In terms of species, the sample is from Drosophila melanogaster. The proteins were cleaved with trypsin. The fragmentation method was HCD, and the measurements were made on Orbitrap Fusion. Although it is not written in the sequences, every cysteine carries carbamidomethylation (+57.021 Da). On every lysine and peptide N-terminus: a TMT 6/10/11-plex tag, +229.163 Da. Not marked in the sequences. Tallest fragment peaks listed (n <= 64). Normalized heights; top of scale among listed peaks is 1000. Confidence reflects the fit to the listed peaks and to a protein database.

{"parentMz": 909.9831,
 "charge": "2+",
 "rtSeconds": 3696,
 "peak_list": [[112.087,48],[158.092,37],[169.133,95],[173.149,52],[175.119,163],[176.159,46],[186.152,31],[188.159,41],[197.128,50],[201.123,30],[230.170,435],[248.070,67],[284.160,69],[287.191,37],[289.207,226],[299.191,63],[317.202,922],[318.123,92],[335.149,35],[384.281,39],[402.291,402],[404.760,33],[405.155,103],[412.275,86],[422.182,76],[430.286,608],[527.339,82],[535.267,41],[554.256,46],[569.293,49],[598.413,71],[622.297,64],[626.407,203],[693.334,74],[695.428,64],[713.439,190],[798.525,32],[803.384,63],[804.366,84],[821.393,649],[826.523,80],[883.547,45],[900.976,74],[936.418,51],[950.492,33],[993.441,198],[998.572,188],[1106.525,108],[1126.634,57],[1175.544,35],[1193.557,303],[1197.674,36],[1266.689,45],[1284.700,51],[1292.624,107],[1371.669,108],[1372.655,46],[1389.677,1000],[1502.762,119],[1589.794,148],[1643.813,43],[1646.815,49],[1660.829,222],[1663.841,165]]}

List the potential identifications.
SLPVSLGDQASISCR
Est. probability: 99%

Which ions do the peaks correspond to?
175.119 = y1, 335.149 = y2, 422.182 = y3, 535.267 = y4, 622.297 = y5, 693.334 = y6, 821.393 = y7, 936.418 = y8, 993.441 = y9, 1106.525 = y10, 1193.557 = y11, 1292.624 = y12, 1389.677 = y13, 1502.762 = y14, 317.202 = b1, 430.286 = b2, 527.339 = b3, 626.407 = b4, 713.439 = b5, 826.523 = b6, 883.547 = b7, 998.572 = b8, 1126.634 = b9, 1197.674 = b10, 1284.700 = b11, 158.092 = y1-NH3, 318.123 = y2-NH3, 405.155 = y3-NH3, 803.384 = y7-H2O, 804.366 = y7-NH3, 1175.544 = y11-H2O, 1371.669 = y13-H2O, 1372.655 = y13-NH3, 412.275 = b2-H2O, 695.428 = b5-H2O, 1266.689 = b11-H2O, 289.207 = a1, 402.291 = a2, 598.413 = a4, 798.525 = a6, 900.976 = precursor-H2O^2+, 169.133 = int. PV-CO, 197.128 = int. PV, 201.123 = int. SL, 248.070 = int. SC, 284.160 = int. PVS, 569.293 = int. PVSLGD, 112.087 = immonium R-NH3, 230.170 = whole tag

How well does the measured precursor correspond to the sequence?
Calculated m/z 909.9827 implies an error of +0.4 ppm.

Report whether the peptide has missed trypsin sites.
The peptide contains none.

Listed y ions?
y1, y2, y3, y4, y5, y6, y7, y8, y9, y10, y11, y12, y13 and y14.